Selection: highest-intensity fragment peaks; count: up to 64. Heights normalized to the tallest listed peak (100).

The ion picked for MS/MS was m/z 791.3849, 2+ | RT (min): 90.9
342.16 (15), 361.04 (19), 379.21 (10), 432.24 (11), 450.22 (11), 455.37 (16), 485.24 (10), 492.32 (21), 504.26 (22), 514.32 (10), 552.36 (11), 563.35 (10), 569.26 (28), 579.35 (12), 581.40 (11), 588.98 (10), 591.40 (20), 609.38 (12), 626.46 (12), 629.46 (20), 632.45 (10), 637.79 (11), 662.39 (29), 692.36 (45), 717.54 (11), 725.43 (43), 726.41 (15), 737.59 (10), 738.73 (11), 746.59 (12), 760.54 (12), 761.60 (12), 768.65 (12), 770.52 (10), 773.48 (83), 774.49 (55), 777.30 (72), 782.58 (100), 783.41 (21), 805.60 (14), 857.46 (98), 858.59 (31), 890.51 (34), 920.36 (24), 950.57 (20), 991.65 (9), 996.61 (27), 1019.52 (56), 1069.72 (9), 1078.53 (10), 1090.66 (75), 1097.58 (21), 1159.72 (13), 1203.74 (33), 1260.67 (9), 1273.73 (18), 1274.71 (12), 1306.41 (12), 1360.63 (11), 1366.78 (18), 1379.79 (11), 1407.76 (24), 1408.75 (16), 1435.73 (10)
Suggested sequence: [Carbamidomethyl]-ASYIAELDASDIEK
Est. probability: 70%
Fragment matches:
y4 504.26
y5 591.40
y6 662.39
y7 777.30
y8 890.51
y9 1019.52
y10 1090.66
y11 1203.74
y12 1366.78
b3 379.21
b4 492.32
b5 563.35
b6 692.36
b7 805.60
b8 920.36
b9 991.65
b10 1078.53
b13 1435.73
parent-H2O 2+ 782.58

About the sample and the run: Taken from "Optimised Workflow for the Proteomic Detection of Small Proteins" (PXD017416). The material is from Bacillus subtilis subsp. subtilis str. 168. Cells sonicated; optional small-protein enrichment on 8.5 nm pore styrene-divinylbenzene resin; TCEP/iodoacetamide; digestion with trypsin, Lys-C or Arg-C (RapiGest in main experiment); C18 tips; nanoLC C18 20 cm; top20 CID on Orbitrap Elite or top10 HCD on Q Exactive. Conditions of this sample: strain: 168 trp+; material: cells; extract: trypsin digest; method: LTQ Orbitrap Elite, CID. Peptides were generated by digestion with trypsin. MS2 fragmentation method: CID. Fragment masses are of low resolution, good to about 0.5 m/z.